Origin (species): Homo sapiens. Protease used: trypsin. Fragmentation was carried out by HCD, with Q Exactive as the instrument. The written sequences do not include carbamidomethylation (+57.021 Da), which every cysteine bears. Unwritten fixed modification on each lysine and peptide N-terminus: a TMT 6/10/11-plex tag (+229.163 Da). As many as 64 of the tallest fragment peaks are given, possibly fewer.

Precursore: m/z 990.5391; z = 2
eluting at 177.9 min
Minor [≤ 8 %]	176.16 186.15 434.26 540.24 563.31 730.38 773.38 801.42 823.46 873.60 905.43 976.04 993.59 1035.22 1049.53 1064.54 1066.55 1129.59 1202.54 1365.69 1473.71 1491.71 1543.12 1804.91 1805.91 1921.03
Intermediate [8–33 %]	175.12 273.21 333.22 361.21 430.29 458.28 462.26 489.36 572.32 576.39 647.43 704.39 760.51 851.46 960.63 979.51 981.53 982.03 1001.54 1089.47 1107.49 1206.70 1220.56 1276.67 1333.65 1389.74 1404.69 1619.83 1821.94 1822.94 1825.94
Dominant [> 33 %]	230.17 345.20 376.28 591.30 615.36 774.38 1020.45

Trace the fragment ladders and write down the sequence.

For the precursor at m/z 990.5391 in charge state 2+, the neutral mass is 1979.064 Da.

y series from the C-terminal end, starting value H2O + H+ (19.018):
y1 376.28: +357.26 = K(+229.16)
y2 489.36: +113.08 = L/I
y3 576.39: +87.03 = S
y4 647.43: +71.04 = A
y5 760.51: +113.08 = L/I
y6 873.60: +113.09 = L/I
y7 960.63: +87.03 = S
y9 1206.70: +246.07 = possibly D + M (order not shown)
The last y ion falls 773.37 short of MH+, which corresponds to a gap, not read here

b ladder, starting at 1.007 for a proton, read from the N-terminus:
b1 345.20: +344.19 = D with the terminal +229.16
b2 458.28: +113.08 = L/I
b3 572.32: +114.04 = N
b5 774.38: +202.06 = possibly A + M, or D + S (order not shown)
b6 905.43: +131.05 = M
b7 1020.45: +115.02 = D
b8 1107.49: +87.04 = S
b9 1220.56: +113.07 = L/I
b10 1333.65: +113.09 = L/I
b11 1404.69: +71.04 = A
b12 1491.71: +87.02 = S
MH+ minus water minus the last b ion: 470.35 = possibly K(+229.16) + L/I (order not shown)

Result: DLN<202.06>MDSLLASLK, incomplete where a mass is shown. Mass does not tell L from I, so L stands for either.

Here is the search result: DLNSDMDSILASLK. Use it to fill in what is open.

Gap 202.06 -> SD (202.059)
The peptide's calculated mass is 1979.065 Da.

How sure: 99%
Fragment matches: 230.17: tag ion, 345.20: b1, 376.28: y1, 430.29: a2, 458.28: b2, 489.36: y2, 572.32: b3, 576.39: y3, 647.43: y4, 760.51: y5, 774.38: b5, 873.60: y6, 905.43: b6, 960.63: y7, 981.53: precursor-H2O^2+, 982.03: precursor-NH3^2+, 1020.45: b7, 1089.47: b8-H2O, 1107.49: b8, 1206.70: y9, 1220.56: b9, 1333.65: b10, 1404.69: b11, 1473.71: b12-H2O, 1491.71: b12